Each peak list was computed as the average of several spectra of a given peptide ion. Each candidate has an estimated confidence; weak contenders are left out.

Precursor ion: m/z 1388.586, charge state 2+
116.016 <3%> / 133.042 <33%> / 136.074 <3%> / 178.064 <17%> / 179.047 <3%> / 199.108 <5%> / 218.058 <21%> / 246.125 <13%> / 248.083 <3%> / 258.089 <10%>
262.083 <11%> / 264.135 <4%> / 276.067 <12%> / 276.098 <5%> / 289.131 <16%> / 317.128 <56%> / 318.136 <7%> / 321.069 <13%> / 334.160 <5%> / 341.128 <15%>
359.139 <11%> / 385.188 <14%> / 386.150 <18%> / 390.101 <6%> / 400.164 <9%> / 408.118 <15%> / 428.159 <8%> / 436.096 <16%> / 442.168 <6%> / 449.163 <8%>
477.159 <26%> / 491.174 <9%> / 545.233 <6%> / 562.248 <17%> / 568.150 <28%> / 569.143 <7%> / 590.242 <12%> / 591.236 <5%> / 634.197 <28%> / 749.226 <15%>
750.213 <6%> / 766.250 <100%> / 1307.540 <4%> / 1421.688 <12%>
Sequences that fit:
- C[Carbamidomethyl]GVC[Carbamidomethyl]LPSTC[Carbamidomethyl]PHTVWLLEPTC[Carbamidomethyl]C[Carbamidomethyl]DN | probable, 90%
Molecular formula: C115H178N32O38S5 | Intensity explained: 78% | Backbone bonds with an ion: 8 of 22 | Species: Homo sapiens
Assignments: 133.042 (a1); 199.108 (internal PT); 218.058 (b2); 258.089 (internal C[Carbamidomethyl]P); 262.083 (internal TC[Carbamidomethyl]); 276.067 (internal C[Carbamidomethyl]D); 289.131 (a3); 317.128 (b3); 318.136 (b3 isotope); 321.069 (internal C[Carbamidomethyl]C[Carbamidomethyl]); 341.128 (internal TC[Carbamidomethyl]P-H2O); 359.139 (internal TC[Carbamidomethyl]P); 390.101 (y3-H2O); 408.118 (y3); 436.096 (internal C[Carbamidomethyl]C[Carbamidomethyl]D); 449.163 (a4); 477.159 (b4); 562.248 (a5); 568.150 (y4); 569.143 (y4 isotope); 590.242 (b5); 591.236 (b5 isotope); 634.197 (internal PTC[Carbamidomethyl]C[Carbamidomethyl]D); 749.226 (y6-NH3); 766.250 (y6); 1307.540 (y10)

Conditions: The specimen is from Homo sapiens. Fragmentation by HCD.